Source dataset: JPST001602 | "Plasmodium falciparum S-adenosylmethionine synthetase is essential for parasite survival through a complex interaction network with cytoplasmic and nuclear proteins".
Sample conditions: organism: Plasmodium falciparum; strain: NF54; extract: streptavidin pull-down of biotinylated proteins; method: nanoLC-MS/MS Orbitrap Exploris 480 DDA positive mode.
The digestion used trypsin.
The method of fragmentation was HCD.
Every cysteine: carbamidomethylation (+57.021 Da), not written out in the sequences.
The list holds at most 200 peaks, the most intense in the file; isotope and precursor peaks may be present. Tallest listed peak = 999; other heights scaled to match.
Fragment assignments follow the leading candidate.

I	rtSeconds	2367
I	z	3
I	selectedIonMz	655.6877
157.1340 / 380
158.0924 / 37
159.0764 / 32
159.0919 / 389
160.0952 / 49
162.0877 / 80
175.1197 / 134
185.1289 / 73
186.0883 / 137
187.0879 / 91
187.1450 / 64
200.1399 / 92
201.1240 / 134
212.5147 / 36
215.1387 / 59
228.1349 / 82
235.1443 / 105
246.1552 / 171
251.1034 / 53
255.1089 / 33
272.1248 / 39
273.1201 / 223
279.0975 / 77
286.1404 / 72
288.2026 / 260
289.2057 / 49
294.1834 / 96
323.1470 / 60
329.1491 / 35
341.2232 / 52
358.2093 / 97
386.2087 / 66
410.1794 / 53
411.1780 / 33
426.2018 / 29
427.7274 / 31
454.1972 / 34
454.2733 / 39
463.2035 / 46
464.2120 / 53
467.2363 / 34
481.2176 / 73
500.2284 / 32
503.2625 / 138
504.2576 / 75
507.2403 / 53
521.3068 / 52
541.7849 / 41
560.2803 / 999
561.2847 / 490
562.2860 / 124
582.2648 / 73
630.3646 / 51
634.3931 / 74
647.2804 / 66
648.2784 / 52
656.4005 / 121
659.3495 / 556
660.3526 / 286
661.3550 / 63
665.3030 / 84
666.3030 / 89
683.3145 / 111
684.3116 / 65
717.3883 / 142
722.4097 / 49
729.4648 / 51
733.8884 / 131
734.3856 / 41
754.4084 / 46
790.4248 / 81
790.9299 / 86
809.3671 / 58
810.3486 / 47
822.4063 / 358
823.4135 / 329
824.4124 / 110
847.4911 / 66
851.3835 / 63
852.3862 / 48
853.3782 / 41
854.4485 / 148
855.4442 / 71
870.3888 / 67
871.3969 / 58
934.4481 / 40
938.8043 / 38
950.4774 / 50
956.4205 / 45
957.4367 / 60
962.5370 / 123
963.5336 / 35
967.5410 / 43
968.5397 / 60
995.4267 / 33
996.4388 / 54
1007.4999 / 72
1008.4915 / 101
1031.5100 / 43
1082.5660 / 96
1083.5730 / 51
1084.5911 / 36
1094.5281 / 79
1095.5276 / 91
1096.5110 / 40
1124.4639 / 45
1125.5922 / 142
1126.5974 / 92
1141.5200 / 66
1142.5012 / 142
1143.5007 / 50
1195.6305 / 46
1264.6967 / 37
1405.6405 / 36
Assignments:
| m/z | ion |
|---|---|
| 175.12 | y1 +R |
| 288.20 | y2 +L |
| 630.36 | y6 |
| 717.39 | y7 +S |
| 854.45 | y8 +H |
| 427.73 | y8 2+ |
| 967.54 | y9 +I |
| 1082.57 | y10 +D |
| 541.78 | y10 2+ |
| 1195.63 | y11 +L |
| 733.89 | y14 2+ +GDV |
| 790.42 | y15 2+ +L |
| 159.08 | b2 +AS |
| 273.12 | b3 +N |
| 386.21 | b4 +I |
| 158.09 | y1-NH3 |
| 255.11 | b3-H2O |
| 659.35 | b13-H2O 2+ |
| 358.21 | a4 |
| 228.13 | internal-GGI |
| 272.12 | internal-GDV |
| 286.14 | internal-LGD |
| 289.21 | y2 isotope |
| 734.39 | y14 2+ isotope |
| 790.93 | y15 2+ isotope |
| 855.44 | y8 isotope |
| 1083.57 | y10 isotope |
Peptide matches:
- ASNILGDVLDIHSGGIDLR [0.99]
Calculated mass: 1964.0327 Da
Mass error: +4.4 ppm
Backbone bonds with an ion: 12 of 18
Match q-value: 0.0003
Precursor neutral mass: 1964.041 Da
Termini: one end was not made by the enzyme
Residues whose order the peaks leave open: A1-S2, G6-V8, G14-D17